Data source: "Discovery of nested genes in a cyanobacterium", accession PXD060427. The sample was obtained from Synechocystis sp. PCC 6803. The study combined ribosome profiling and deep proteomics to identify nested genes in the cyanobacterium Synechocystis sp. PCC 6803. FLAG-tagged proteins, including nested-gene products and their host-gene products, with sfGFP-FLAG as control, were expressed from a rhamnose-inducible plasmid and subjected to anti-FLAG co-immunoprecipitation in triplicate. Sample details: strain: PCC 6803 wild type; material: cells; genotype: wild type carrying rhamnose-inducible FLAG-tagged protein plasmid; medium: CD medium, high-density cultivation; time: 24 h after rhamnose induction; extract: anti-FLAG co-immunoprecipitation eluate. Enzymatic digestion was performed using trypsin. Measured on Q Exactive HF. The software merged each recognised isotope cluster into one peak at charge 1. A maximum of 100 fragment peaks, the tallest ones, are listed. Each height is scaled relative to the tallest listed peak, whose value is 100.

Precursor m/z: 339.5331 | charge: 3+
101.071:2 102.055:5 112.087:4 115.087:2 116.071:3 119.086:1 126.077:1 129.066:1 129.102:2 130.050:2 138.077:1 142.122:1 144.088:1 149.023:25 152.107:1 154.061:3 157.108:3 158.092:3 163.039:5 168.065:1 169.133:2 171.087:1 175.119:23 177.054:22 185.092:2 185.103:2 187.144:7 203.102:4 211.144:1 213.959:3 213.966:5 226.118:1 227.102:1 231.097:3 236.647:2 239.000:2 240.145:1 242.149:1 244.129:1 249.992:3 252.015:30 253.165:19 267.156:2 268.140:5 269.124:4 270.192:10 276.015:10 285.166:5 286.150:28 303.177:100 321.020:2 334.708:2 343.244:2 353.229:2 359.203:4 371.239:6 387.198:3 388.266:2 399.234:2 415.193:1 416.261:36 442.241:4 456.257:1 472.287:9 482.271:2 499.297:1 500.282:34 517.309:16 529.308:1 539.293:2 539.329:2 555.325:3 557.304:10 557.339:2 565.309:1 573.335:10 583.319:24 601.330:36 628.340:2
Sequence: LRTETIQR (prob. 99%)
Monoisotopic mass: 1015.5774 Da
Precursor mass error: +0.0 ppm
Backbone bonds with an ion: 6 of 7
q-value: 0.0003
From protein: Flotillin family inner membrane protein sll1021 (sll1021, P72929)
Residues: 262-269
Organism: Synechocystis sp.
Stretches of unproven order: L1-R2
Peak labels:
101.071 → imm(Q)
102.055 → imm(E)
112.087 → imm(R-NH3)
157.108 → y1-H2O
158.092 → y1-NH3
175.119 → y1
203.102 → internal-TE-CO
231.097 → internal-TE
242.149 → internal-IQ
253.165 → b2-NH3
270.192 → b2
285.166 → y2-H2O
286.150 → y2-NH3
303.177 → y2
343.244 → a3
353.229 → b3-H2O
371.239 → b3
387.198 → internal-RTE
399.234 → y3-NH3
416.261 → y3
472.287 → a4
482.271 → b4-H2O
499.297 → y4-H2O
500.282 → b4
517.309 → y4
573.335 → a5
583.319 → b5-H2O
601.330 → b5
628.340 → y5-H2O